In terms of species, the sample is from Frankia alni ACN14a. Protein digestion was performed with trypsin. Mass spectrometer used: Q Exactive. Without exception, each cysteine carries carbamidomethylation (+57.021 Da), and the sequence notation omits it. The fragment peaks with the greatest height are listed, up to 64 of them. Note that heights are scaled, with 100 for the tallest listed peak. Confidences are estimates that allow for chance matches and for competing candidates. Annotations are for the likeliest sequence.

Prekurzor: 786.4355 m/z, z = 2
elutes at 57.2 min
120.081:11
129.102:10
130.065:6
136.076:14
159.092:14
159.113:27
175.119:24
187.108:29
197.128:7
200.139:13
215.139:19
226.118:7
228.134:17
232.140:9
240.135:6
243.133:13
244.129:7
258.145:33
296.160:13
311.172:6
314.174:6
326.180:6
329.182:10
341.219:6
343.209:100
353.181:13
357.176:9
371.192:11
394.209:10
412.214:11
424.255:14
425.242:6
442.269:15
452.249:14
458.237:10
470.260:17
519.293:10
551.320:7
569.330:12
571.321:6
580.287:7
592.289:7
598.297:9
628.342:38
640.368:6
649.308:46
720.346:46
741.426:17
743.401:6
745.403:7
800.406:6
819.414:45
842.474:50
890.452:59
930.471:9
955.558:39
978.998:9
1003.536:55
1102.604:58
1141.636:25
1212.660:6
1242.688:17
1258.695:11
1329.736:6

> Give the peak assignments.
175.12 (y1), 215.14 (a2), 228.13 (int AGV), 232.14 (y2), 240.14 (int GTV-H2O), 243.13 (b2), 258.15 (int GTV), 296.16 (b3-H2O), 314.17 (b3), 329.18 (int VAGT), 341.22 (int LAGV), 353.18 (b4-H2O), 371.19 (b4), 442.27 (a5), 452.25 (b5-H2O), 470.26 (b5), 551.32 (b6-H2O), 569.33 (b6), 592.29 (y5), 649.31 (y6), 720.35 (y7), 819.41 (y8), 890.45 (y9), 1003.54 (y10), 1102.60 (y11), 1258.70 (y13), 1329.74 (y14)

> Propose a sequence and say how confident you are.
1) ELAGVVLAVAGTVCGR (very strong, 99%)

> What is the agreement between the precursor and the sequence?
The error is +4.0 ppm, given a calculated m/z of 786.4323.

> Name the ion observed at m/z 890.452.
The annotation at m/z 890.452 is y9, which stands for the last 9 residues (AVAGTVCGR), charge 1+.

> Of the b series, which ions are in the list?
b2, b3, b4, b5 and b6.

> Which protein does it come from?
Conserved integral membrane protein (FRAAL5339, Q0REY0), residues 28 to 43.